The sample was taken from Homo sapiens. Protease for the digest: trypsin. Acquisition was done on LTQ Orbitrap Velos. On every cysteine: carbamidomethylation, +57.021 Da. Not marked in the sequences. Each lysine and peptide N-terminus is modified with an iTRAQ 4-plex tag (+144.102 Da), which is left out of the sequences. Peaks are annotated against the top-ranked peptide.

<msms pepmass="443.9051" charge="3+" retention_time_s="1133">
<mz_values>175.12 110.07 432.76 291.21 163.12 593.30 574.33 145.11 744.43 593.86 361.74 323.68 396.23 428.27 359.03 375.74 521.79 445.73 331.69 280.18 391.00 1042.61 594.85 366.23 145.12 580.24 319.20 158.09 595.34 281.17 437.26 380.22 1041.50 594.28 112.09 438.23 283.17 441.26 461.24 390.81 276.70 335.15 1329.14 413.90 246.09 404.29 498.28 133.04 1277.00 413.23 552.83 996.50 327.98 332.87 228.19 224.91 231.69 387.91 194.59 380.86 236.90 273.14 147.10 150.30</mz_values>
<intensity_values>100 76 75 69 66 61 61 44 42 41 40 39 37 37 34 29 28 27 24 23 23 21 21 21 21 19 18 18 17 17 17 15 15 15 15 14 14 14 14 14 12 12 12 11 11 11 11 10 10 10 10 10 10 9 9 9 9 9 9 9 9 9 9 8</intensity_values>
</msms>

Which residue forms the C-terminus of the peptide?
R (arginine).

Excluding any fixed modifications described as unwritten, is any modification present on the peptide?
Nope.

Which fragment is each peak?
* 175.12 = y1 +R
* 335.15 = y2 +C
* 580.24 = y4 +NM
* 319.20 = b3++ +KYG
* 375.74 = b4++ +L
* 432.76 = b5++ +N
* 498.28 = b6++ +M
* 158.09 = y1-NH3
* 438.23 = prec-NH3+++
* 112.09 = Imm-R-NH3
* 133.04 = Imm-C(cam)

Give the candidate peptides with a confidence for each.
KYGLNMCR
Assignment confidence: 0.95